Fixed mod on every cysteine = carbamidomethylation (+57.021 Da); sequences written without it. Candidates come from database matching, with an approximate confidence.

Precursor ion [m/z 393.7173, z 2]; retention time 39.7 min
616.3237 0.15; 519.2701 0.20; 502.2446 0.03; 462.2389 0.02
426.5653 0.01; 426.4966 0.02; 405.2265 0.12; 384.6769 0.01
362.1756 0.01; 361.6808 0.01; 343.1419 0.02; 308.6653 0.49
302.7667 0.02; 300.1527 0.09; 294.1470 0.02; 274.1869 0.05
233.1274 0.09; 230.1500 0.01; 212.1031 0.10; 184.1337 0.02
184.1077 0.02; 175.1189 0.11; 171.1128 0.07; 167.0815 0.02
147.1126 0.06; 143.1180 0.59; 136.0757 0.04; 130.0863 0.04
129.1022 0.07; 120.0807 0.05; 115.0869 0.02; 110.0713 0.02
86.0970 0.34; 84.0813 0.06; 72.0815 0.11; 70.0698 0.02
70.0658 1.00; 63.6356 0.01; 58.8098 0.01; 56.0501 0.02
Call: GLPNMVR (prob. 98%)
Molecular formula: C33H59N11O9S | Monoisotopic mass: 785.4218 Da | Protein: Cytochrome b-c1 complex subunit 8 (UQCR-Q, Q9VVH5) | Protein's organism: Drosophila melanogaster | Precursor neutral mass: 785.420 Da | Stretches of unproven order: G1-L2
Explained peaks:
616.3237 0.15 [y5+]; 519.2701 0.20 [y4+]; 502.2446 0.03 [y4-NH3+]; 462.2389 0.02 [n/a]
426.5653 0.01 [n/a]; 426.4966 0.02 [n/a]; 405.2265 0.12 [y3+]; 384.6769 0.01 [n/a]
362.1756 0.01 [n/a]; 361.6808 0.01 [n/a]; 343.1419 0.02 [int. PNM]; 308.6653 0.49 [y5++]
302.7667 0.02 [n/a]; 300.1527 0.09 [y5-NH3++]; 294.1470 0.02 [n/a]; 274.1869 0.05 [y2+]
233.1274 0.09 [n/a]; 230.1500 0.01 [n/a]; 212.1031 0.10 [int. PN]; 184.1337 0.02 [n/a]
184.1077 0.02 [int. PN-CO]; 175.1189 0.11 [y1+]; 171.1128 0.07 [b2+]; 167.0815 0.02 [n/a]
147.1126 0.06 [n/a]; 143.1180 0.59 [a2+]; 136.0757 0.04 [n/a]; 130.0863 0.04 [n/a]
129.1022 0.07 [n/a]; 120.0807 0.05 [n/a]; 115.0869 0.02 [n/a]; 110.0713 0.02 [n/a]
86.0970 0.34 [immonium L/I]; 84.0813 0.06 [n/a]; 72.0815 0.11 [immonium V]; 70.0698 0.02 [n/a]
70.0658 1.00 [immonium P]; 63.6356 0.01 [n/a]; 58.8098 0.01 [n/a]; 56.0501 0.02 [n/a]

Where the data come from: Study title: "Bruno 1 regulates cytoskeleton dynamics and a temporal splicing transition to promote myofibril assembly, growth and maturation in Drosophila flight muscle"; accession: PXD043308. The sample originates from Drosophila melanogaster. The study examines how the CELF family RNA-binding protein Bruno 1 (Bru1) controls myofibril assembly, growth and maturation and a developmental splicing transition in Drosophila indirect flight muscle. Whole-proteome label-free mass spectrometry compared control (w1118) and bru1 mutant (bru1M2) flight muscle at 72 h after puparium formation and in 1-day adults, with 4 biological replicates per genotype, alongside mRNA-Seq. The sample: material: flight muscle. Proteins were cut into peptides with trypsin. Fragmentation was carried out by HCD, with Q Exactive HF as the instrument.